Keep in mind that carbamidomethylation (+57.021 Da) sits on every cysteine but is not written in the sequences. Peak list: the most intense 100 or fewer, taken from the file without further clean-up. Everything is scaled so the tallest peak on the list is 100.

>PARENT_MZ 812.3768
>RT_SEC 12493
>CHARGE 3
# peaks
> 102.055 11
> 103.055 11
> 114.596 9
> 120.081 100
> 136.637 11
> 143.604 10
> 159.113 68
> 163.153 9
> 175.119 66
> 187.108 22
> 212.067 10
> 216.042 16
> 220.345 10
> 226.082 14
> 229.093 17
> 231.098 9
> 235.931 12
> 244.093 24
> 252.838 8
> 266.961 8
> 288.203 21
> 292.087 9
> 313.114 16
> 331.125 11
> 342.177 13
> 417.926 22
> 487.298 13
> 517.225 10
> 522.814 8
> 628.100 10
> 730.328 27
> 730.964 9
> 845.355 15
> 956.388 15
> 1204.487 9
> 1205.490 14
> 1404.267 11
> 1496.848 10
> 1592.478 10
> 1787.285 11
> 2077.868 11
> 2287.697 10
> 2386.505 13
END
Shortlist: {"SVNESLNNLFITEEDY[+79.9663]QALR": "fairly confident, 90%"}
PTMs: phosphorylation on Y16
Elemental formula: C102H160N27O40P
Share of listed intensity explained: 67%
Residues whose order the peaks leave open: S1-V2, N3-S5, L6-I11, T12-E14, Q17-A18
Peak identities: {"175.119": "y1", "288.203": "y2", "487.298": "y4", "730.328": "y5", "845.355": "y6", "1204.487": "y9", "187.108": "b2", "517.225": "b5", "956.388": "y7-H2O", "159.113": "a2", "226.082": "int. NE-H2O", "229.093": "int. NN", "231.098": "int. TE", "244.093": "int. NE", "313.114": "int. NES-H2O", "331.125": "int. NES", "342.177": "int. LNN", "102.055": "immonium E", "120.081": "immonium F", "216.042": "immonium Y(ph)"}

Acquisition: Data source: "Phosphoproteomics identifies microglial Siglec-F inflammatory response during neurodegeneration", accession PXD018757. The sample was prepared from Mus musculus. Conditions of this sample: method: TMT labelled, phosphopeptide enrichment, LC-MS/MS; extract: phosphotyrosine enrichment. Cleavage enzyme: trypsin. Fragmentation was carried out by HCD.